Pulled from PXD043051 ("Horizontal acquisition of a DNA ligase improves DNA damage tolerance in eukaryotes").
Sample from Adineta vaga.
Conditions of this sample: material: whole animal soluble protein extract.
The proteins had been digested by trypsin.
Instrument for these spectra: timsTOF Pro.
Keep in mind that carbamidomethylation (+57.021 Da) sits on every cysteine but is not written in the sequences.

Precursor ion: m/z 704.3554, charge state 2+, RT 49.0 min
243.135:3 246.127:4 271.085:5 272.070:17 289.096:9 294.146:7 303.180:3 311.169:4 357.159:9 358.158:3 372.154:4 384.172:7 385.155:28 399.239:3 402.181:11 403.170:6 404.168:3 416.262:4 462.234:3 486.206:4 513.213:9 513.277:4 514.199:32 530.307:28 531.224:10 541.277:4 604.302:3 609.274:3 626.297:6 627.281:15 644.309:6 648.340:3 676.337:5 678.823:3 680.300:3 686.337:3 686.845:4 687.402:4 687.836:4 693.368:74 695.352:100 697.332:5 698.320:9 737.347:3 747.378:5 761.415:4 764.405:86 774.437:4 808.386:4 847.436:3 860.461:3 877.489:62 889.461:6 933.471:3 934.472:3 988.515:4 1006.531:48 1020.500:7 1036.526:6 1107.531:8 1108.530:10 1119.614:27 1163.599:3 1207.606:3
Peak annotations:
303.180  y_2
416.262  y_3
530.307  y_4
693.368  y_5
764.405  y_6
877.489  y_7
1006.531  y_8
1119.614  y_9
289.096  b_2
402.181  b_3
531.224  b_4
644.309  b_5
399.239  y_3-17
513.277  y_4-17
676.337  y_5-17
747.378  y_6-17
860.461  y_7-17
988.515  y_8-18
271.085  b_2-18
272.070  b_2-17
384.172  b_3-18
385.155  b_3-17
513.213  b_4-18
514.199  b_4-17
626.297  b_5-18
627.281  b_5-17
697.332  b_6-18
698.320  b_6-17
695.352  parent-18(2+)
243.135  internal LE
462.234  internal LAYN
Proposed peptides:
- QCLELAYNLQR | 99%
PTMs: only the fixed ones
Monoisotopic mass: 1406.6976 Da
Precursor mass error: -1.0 ppm
Intensity explained: 82%
Bonds covered: 8 of 10
Precursor neutral mass: 1406.696 Da
Residues whose order the peaks leave open: Q1-C2, Q10-R11